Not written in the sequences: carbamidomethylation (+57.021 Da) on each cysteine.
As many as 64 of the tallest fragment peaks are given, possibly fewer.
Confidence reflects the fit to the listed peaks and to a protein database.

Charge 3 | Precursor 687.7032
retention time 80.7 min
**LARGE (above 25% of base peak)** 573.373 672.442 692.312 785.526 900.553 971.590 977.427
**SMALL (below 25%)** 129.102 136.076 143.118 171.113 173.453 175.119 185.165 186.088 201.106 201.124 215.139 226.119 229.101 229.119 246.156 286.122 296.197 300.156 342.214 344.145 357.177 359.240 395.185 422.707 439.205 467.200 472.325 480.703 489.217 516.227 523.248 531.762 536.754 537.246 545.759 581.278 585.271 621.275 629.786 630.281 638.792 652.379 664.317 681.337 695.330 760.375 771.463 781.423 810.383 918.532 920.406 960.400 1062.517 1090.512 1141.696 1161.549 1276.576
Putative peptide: ANSGHPGAPMGLADIVTILAR, 99%
Formula: C89H149N27O27S
Precursor error: +2.0 ppm
Matched intensity: 89%
Bond coverage: 16 of 20
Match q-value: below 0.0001
Fragment assignments:
175.12,y_1
246.16,y_2
359.24,y_3
472.33,y_4
573.37,y_5
672.44,y_6
785.53,y_7
900.55,y_8
971.59,y_9
1141.70,y_11
186.09,b_2
467.20,b_5
621.28,b_7
692.31,b_8
395.19,b_9++
920.41,b_10
977.43,b_11
489.22,b_11++
1090.51,b_12
545.76,b_12++
1161.55,b_13
581.28,b_13++
1276.58,b_14
638.79,b_14++
695.33,b_15++
342.21,y_3-NH3
960.40,b_11-NH3
480.70,b_11-NH3++
536.75,b_12-H2O++
537.25,b_12-NH3++
629.79,b_14-H2O++
630.28,b_14-NH3++
439.21,a_5
664.32,a_8
1062.52,a_12
143.12,int. GL-CO
171.11,int. GL
201.11,int. PM-CO
201.12,int. VT
215.14,int. TI
226.12,int. PGA
229.10,int. PM
229.12,int. DI
286.12,int. PMG
300.16,int. LAD
357.18,int. GLAD
585.27,int. PMGLAD

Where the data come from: The study's record names Sulfurospirillum multivorans and Sulfurospirillum cavolei NBRC 109482. Sample conditions: material: cells; extract: crude extract, short SDS gel cleanup. The protease here was trypsin. MS/MS on Orbitrap Fusion, fragmentation by HCD.